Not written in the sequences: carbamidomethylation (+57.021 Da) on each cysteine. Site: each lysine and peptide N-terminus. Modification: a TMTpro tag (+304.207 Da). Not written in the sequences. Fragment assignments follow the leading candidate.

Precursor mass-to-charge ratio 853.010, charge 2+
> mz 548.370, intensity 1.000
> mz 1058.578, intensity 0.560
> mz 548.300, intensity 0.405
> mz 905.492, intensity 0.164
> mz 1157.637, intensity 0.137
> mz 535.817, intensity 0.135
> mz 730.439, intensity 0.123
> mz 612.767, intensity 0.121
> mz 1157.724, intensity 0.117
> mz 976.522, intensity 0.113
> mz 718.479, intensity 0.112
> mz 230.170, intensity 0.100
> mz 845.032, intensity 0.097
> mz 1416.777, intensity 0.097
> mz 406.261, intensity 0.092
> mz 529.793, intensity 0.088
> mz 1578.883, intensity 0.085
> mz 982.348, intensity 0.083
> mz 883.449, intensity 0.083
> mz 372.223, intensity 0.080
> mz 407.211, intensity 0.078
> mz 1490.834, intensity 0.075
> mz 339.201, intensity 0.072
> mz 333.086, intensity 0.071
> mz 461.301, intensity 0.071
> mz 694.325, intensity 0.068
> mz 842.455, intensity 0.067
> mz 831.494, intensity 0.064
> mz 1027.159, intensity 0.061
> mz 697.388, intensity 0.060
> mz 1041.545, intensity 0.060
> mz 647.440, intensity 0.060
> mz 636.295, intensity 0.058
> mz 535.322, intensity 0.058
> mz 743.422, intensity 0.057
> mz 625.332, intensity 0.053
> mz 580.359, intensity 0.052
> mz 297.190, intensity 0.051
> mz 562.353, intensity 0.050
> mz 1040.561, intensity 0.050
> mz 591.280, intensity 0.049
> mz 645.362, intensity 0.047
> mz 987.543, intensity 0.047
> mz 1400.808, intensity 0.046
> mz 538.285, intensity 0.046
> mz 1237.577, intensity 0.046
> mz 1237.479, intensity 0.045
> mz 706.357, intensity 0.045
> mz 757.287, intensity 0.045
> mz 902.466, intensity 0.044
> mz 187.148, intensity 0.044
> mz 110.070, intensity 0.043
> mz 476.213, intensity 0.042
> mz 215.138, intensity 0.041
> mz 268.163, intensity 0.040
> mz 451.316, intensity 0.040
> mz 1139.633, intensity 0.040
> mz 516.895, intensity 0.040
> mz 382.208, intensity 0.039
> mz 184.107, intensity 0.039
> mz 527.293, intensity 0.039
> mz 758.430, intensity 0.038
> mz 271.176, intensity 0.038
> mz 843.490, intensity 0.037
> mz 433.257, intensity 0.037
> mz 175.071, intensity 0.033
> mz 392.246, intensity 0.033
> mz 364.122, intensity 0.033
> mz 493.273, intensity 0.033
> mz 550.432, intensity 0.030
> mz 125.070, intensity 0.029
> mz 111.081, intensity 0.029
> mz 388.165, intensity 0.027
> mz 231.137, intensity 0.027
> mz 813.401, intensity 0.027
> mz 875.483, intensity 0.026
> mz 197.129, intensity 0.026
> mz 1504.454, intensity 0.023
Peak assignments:
451.32	y1
548.37	y2
647.44	y3
718.48	y4
1157.72	y8
548.30	b2
645.36	b3
758.43	b4
987.54	b6
1058.58	b7
1157.64	b8
842.46	b5-NH3
1040.56	b7-H2O
1041.55	b7-NH3
1139.63	b8-H2O
406.26	a1
730.44	a4
197.13	VP internal
215.14	LT internal
268.16	AVP internal
Call: ENPLTQAVPK, confident, 99%
Formula: C64[13C]14H131N15[15N]4O22; Explained intensity: 48%; Backbone bonds with an ion: 7 of 9; From protein: Complement component C7 (C7, P10643); Location: 692-701; Taxon: Homo sapiens; Precursor neutral mass: 1704.005 Da; Order taken from the database: E1-N2, T5-Q6

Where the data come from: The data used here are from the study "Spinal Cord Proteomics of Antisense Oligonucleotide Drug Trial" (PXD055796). The sample comes from Homo sapiens. Experimental condition: run type: fraction series; material: spinal cord tissue; extract: high-pH reversed-phase peptide fraction; fraction: 54. Peptides were generated by digestion with trypsin. The peptide ions were fragmented by HCD; the mass spectrometer was Orbitrap Astral.